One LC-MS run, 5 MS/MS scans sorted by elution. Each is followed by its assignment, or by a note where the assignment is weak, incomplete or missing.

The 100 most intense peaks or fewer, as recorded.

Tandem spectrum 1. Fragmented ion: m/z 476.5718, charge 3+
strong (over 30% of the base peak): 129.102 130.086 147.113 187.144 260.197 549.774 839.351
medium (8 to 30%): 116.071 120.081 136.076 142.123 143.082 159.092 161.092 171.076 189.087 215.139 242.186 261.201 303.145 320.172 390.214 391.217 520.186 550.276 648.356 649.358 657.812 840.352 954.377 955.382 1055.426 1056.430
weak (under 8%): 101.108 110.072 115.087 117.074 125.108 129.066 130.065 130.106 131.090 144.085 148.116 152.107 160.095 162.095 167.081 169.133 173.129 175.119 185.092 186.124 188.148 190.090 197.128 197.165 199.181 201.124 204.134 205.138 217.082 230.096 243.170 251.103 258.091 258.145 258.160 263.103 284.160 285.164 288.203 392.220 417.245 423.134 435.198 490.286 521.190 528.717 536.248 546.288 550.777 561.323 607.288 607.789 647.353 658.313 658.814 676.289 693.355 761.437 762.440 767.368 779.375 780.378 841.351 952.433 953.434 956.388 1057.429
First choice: ITDYRPC[Carbamidomethyl]FDIK (99%)
Theoretical neutral mass: 1426.6915 Da; Intensity explained: 59%; Neutral mass: 1426.694 Da; Order not shown by the fragments: Y4-R5, P6-D9
Ions assigned:
147.113: y1
129.102: y1-18
260.197: y2
130.086: y1-17
187.144: a2
549.774: y8^2
120.081: imm. F
550.276: y8^2+i
189.087: int(TD-28)
520.186: int(PC[Carbamidomethyl]FD)
136.076: imm. Y
657.812: y10^2
215.139: b2
242.186: y2-18
261.201: y2+i
320.172: int(YR)
550.777: y8^2+2i
217.082: int(TD)
658.313: y10^2+i
148.116: y1+i
607.288: y9^2
435.198: int(DYR)
258.091: int(PC[Carbamidomethyl])
130.106: y1-18+i
607.789: y9^2+i
779.375: y6
536.248: int(TDYR)
521.190: int(PC[Carbamidomethyl]FD)+i
658.814: y10^2+2i
197.128: b2-18
131.090: y1-17+i
190.090: int(TD-28)+i
188.148: a2+i
101.108: imm. K
230.096: int(PC[Carbamidomethyl]-28)
423.134: int(C[Carbamidomethyl]FD)
780.378: y6+i
243.170: y2-17
263.103: int(FD)

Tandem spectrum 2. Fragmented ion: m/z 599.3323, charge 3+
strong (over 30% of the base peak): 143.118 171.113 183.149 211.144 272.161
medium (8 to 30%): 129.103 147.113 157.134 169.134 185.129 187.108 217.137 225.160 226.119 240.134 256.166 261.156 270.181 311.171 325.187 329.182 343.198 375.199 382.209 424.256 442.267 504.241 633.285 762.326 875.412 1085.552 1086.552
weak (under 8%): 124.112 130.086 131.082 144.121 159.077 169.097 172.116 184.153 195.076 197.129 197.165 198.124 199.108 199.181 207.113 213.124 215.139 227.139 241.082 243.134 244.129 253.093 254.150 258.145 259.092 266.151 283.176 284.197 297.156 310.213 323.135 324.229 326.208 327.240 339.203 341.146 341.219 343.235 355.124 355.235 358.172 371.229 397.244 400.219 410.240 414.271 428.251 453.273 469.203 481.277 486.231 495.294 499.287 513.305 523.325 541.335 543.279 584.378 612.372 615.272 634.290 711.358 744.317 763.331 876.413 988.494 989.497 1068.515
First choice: GIVSALAVPLLEEENNK (99%)
Theoretical neutral mass: 1794.9727 Da; Intensity explained: 57%; Neutral mass: 1794.975 Da; Order not shown by the fragments: G1-I2, S4-A5
Ions assigned:
143.118: a2
171.113: b2
272.161: int(SAL)
343.198: int(SALA)
129.103: y1-18
875.412: y7
1085.552: y9
375.199: y3
762.326: y6
633.285: y5
261.156: y2
256.166: int(ALA)
240.134: int(VSA-18)
504.241: y4
147.113: y1
1086.552: y9+i
270.181: b3
324.229: int(PLL)
541.335: b6
254.150: int(SAL-18)
453.273: int(PLLE)
244.129: y2-17
258.145: int(VSA)
144.121: a2+i
358.172: y3-17
130.086: y1-17
744.317: y6-18
428.251: b5
988.494: y8
543.279: y9^2
612.372: b7
310.213: int(VPL)
410.240: b5-18
371.229: int(IVSA)
876.413: y7+i
172.116: b2+i
131.082: y2^2
634.290: y5+i
763.331: y6+i
284.197: int(LAV)
711.358: int(PLLEEE)
615.272: y5-18
584.378: a7
339.203: b4-18
989.497: y8+i
486.231: y4-18
1068.515: y9-17
355.235: int(ALAV)
523.325: b6-18

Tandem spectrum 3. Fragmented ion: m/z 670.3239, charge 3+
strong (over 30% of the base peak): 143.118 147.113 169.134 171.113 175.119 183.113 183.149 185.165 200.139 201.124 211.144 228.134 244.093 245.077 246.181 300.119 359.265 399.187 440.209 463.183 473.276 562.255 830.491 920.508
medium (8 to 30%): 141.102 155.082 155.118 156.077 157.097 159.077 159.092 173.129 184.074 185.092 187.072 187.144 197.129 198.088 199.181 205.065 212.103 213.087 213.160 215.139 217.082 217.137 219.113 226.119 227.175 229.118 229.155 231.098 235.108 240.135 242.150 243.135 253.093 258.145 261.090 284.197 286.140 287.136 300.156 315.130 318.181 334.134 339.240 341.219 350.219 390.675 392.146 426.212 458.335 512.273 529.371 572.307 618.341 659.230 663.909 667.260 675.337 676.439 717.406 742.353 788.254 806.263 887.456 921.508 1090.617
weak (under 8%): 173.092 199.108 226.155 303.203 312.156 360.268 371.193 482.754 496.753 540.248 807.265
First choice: AGDADGDGM[Oxidation]LGLDEFAVLVK (50%) or AGDADGDGM[Oxidation]IGIDEFAVLVK (50%)
Mass alone cannot separate the I and L versions.
Neutral mass: 2007.950 Da
Ions assigned (top candidate):
147.113: y1
244.093: b3
359.265: y3
920.508: y8
246.181: y2
529.371: y5
921.508: y8+i
788.254: b9-18
659.230: b8
676.439: y6
806.263: b9
315.130: b4
458.335: y4
287.136: a4
1090.617: y10
229.155: y2-17
360.268: y3+i
807.265: b9+i

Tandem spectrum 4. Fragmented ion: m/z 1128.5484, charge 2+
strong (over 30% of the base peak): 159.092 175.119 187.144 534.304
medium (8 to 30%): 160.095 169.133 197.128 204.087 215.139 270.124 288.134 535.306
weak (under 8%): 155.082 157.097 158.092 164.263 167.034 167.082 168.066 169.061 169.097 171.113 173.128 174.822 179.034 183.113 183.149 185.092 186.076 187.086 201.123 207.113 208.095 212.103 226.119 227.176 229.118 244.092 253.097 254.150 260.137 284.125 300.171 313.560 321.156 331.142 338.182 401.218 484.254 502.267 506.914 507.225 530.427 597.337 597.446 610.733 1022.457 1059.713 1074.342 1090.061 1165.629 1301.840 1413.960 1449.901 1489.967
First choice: TLWTIM[Oxidation]EGTDQMWLPVYR (60%) or TLWTIMEGTDQM[Oxidation]WLPVYR (25%)
The fragments leave the site open.
Neutral mass: 2255.082 Da
Ions assigned (top candidate):
159.092: imm. W
534.304: y4
175.119: y1
187.144: a2
215.139: b2
197.128: b2-18
270.124: int(WT-18)
535.306: y4+i
288.134: int(WT)
160.095: imm. W+i
484.254: b4-18
321.156: y2-17
597.337: b5-18
158.092: y1-17
338.182: y2
401.218: b3
502.267: b4
300.171: int(LW)
244.092: int(DQ)
260.137: int(WT-28)

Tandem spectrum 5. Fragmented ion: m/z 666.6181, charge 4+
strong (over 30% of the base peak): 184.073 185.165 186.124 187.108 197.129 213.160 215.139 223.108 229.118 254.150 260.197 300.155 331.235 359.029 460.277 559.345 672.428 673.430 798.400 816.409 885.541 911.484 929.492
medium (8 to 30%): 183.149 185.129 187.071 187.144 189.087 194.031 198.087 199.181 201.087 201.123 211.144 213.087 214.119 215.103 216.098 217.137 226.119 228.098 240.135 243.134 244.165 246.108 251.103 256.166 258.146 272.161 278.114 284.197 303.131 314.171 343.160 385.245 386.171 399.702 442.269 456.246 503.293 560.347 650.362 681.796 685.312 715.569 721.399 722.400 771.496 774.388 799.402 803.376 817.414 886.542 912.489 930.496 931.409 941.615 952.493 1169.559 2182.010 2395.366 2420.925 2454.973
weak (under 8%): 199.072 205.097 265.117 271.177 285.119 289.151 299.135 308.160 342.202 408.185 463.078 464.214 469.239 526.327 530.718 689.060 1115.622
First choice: LPGTSTSATLIGLTSGASYNVIVEALK (90%)
Theoretical neutral mass: 2662.4429 Da; Intensity explained: 50%; Neutral mass: 2662.443 Da; Order not shown by the fragments: L1-P2, G3-S5, T6-T9, I11-Y19, L26-K27
Ions assigned:
672.428: y6
559.345: y5
331.235: y3
929.492: b10
673.430: y6+i
254.150: int(GLT-18)
798.400: b9-18
300.155: int(VEA)
816.409: b9
260.197: y2
460.277: y4
885.541: y8
911.484: b10-18
930.496: b10+i
183.149: a2
560.347: y5+i
771.496: y7
228.098: int(GTS-18)
211.144: b2
246.108: int(GTS)
886.542: y8+i
216.098: int(SGA)
272.161: int(GLT)
799.402: b9-18+i
456.246: b5
385.245: int(TLIG)
198.087: int(SGA-18)
912.489: b10-18+i
314.171: int(EAL)
817.414: b9+i
442.269: y4-18
343.160: int(PGTS)
284.197: int(LIG)
303.131: int(SGAS)
464.214: int(SYNV)
342.202: int(IVE)

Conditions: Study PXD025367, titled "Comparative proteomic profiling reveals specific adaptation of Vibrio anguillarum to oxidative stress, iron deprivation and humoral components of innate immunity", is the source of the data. Proteins were proteolysed with trypsin. The mass spectrometer used was Q Exactive, with HCD as the fragmentation method.